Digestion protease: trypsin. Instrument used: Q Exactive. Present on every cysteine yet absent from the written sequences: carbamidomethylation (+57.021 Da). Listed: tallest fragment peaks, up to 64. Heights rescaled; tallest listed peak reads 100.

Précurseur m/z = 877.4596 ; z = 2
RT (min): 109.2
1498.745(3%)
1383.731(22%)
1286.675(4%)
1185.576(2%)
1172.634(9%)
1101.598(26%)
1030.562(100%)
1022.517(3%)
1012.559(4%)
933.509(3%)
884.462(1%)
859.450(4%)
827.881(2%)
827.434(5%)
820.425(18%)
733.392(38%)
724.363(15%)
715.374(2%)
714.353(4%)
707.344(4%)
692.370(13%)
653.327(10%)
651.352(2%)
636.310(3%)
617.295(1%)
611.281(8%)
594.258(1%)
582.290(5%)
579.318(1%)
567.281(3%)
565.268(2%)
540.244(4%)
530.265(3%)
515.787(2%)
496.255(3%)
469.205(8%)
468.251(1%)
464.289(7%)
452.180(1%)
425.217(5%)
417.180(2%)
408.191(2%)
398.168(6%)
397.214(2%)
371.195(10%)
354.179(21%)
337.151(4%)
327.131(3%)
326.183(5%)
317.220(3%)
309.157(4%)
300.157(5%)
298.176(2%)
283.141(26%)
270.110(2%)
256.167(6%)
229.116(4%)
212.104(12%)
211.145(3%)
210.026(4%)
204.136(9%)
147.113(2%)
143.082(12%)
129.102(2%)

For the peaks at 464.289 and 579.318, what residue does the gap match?
The gap is 115.029, which matches aspartate (D), residue mass 115.027.

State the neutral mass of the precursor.
That works out to 1752.905 Da: (m/z − 1.00728) × 2.

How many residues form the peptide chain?
Length: 18 residues.

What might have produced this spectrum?
AALDPNAAPLSPGDFIGK, 99%

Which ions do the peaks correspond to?
y1 at 147.113, y2 at 204.136, y3 at 317.220, y4 at 464.289, y5 at 579.318, y7 at 733.392, y8 at 820.425, y9 at 933.509, y10 at 1030.562, y10++ at 515.787, y11 at 1101.598, y12 at 1172.634, y13 at 1286.675, y14 at 1383.731, y14++ at 692.370, b2 at 143.082, b3 at 256.167, b4 at 371.195, b5 at 468.251, b6 at 582.290, b7 at 653.327, b8 at 724.363, y1-H2O at 129.102, y7-H2O at 715.374, y10-H2O at 1012.559, b6-NH3 at 565.268, b8-NH3 at 707.344, internal PL at 211.145, internal PN at 212.104, internal PGD at 270.110, internal PNA at 283.141, internal PLS at 298.176, internal ALD at 300.157, internal DPN at 327.131, internal PNAA at 354.179, internal DPNA at 398.168, internal PGDF at 417.180, internal PGDFI at 530.265, internal PLSPGD at 567.281

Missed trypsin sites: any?
No, none.